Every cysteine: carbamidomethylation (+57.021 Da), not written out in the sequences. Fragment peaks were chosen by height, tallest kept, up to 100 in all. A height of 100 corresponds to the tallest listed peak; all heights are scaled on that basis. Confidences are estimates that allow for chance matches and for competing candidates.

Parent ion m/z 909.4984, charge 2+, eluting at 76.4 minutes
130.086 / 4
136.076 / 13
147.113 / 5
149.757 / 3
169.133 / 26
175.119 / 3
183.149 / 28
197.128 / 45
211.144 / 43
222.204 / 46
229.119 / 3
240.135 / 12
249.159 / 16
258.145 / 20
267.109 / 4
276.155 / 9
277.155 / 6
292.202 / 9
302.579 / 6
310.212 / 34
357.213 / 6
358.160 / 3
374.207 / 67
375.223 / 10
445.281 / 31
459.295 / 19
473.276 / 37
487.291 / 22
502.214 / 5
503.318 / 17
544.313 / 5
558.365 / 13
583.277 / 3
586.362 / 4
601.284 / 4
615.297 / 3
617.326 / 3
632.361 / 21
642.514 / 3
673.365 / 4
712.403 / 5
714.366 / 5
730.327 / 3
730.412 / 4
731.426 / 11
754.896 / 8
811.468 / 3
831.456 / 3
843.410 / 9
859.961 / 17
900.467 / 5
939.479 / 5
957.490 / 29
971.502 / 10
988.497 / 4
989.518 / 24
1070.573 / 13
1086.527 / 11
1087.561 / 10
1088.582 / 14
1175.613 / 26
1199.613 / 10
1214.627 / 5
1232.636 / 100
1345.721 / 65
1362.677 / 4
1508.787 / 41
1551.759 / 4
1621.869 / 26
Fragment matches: y_1-NH3 at 130.086, Y immonium at 136.076, y_1 at 147.113, a_2 at 169.133, int PL-CO at 183.149, b_2 at 197.128, int PL at 211.144, int VE at 229.119, int LY-CO at 249.159, y_2-H2O at 258.145, y_2 at 276.155, int LY at 277.155, b_3-H2O at 292.202, b_3 at 310.212, y_3-H2O at 357.213, int VEE at 358.160, int PLY at 374.207, y_3 at 375.223, a_4 at 445.281, b_4 at 473.276, int PLYI at 487.291, y_4 at 503.318, int PLYIG at 544.313, a_5 at 558.365, b_5 at 586.362, y_5 at 632.361, y_12++ at 673.365, b_7-H2O at 712.403, b_7 at 730.412, y_6 at 731.426, y_13++ at 754.896, b_8-H2O at 811.468, y_15++ at 859.961, y_8-H2O at 971.502, y_8 at 989.518, y_9-H2O at 1070.573, b_10 at 1087.561, y_9 at 1088.582, y_10 at 1175.613, y_11-H2O at 1214.627, y_11 at 1232.636, y_12 at 1345.721, y_13 at 1508.787, y_14 at 1621.869
Best hit: VPLYIGSVEEVEKVEK
P(correct): 99%
Modifications: none; Elemental formula: C83H136N18O27; Explained intensity: 81%; Cleavages seen: 14 of 15; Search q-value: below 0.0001; From protein: fructose-bisphosphatase (KK1_030942, A0A151RXX4); Location: 391-406; Species: Cajanus cajan; Measured neutral mass: 1816.982 Da

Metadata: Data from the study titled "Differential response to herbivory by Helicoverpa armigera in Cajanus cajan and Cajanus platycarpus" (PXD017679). The biological source of the sample is Cajanus cajan. Sample conditions: material: leaf. Protease: trypsin. The experiment used Q Exactive HF as its mass spectrometer.